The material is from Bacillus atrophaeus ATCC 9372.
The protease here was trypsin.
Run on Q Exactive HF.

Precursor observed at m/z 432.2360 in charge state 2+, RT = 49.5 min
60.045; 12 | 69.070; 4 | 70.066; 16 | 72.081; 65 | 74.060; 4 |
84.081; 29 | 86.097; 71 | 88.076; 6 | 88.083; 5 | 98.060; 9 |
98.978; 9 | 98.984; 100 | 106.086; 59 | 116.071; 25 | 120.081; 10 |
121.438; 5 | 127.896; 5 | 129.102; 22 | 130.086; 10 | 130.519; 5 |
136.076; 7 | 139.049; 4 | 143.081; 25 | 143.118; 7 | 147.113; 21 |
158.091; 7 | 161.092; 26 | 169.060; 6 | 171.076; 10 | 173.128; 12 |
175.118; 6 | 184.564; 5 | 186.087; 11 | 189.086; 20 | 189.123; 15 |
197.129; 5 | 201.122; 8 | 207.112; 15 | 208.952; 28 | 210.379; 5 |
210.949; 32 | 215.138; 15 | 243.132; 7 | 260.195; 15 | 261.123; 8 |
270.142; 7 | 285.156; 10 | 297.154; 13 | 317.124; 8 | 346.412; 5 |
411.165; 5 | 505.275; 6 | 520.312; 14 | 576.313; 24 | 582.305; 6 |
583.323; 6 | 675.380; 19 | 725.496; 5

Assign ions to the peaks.
147.113 y_1 +K, 260.195 y_2 +L, 505.275 y_4 +NM, 576.313 y_5 +A, 675.380 y_6 +V, 189.086 b_2 +ST, 129.102 y_1-H2O, 130.086 y_1-NH3, 171.076 b_2-H2O, 270.142 b_3-H2O, 60.045 a_1, 161.092 a_2, 285.156 internal VAN, 317.124 internal ANM, 72.081 Imm-V, 74.060 Imm-T, 84.081 Imm-K-NH3, 86.097 Imm-L/I

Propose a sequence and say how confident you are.
STVANMLK, 99%

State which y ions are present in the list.
y1, y2, y4, y5 and y6.

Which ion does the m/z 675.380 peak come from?
m/z 675.380 = y_6; the last 6 residues (VANMLK), charge 1+.

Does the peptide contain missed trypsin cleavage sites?
The peptide contains none.